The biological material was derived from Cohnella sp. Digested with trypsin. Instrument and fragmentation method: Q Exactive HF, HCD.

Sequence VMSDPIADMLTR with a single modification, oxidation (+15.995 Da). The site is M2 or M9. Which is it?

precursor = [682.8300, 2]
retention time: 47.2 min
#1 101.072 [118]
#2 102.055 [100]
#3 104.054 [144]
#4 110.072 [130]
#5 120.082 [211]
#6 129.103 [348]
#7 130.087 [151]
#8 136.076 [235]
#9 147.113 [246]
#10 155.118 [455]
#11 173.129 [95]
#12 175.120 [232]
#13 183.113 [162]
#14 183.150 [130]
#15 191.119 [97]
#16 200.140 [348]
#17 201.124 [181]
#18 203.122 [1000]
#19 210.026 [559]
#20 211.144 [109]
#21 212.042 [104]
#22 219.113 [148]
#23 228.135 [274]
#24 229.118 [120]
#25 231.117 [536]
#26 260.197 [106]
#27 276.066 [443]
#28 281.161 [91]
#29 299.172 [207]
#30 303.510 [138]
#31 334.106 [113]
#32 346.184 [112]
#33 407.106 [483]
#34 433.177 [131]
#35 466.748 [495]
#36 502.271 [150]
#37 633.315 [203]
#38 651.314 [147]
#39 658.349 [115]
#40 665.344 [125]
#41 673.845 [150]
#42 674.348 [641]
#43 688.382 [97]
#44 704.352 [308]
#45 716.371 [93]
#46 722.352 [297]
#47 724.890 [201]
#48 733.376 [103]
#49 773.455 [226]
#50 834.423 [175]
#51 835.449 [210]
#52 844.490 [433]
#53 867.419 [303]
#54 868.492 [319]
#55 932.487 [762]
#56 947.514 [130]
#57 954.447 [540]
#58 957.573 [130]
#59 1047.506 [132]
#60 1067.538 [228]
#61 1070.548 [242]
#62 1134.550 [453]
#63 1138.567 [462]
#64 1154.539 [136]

When tested against b2 at 231.117, y8++ at 466.748 and y8 at 932.487, the placement at M9 holds and the placement at M2 does not. The answer is M9, corresponding to VMSDPIADM(+15.99)LTR.

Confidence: 0.90
Fragment matches: 104.054 (immonium M); 175.120 (y1); 203.122 (a2); 231.117 (b2); 334.106 (int MSD); 433.177 (b4); 466.748 (y8++); 651.314 (y5); 658.349 (y6-CH4SO); 722.352 (y6); 868.492 (y8-CH4SO); 932.487 (y8); 1070.548 (y10-CH4SO); 1134.550 (y10)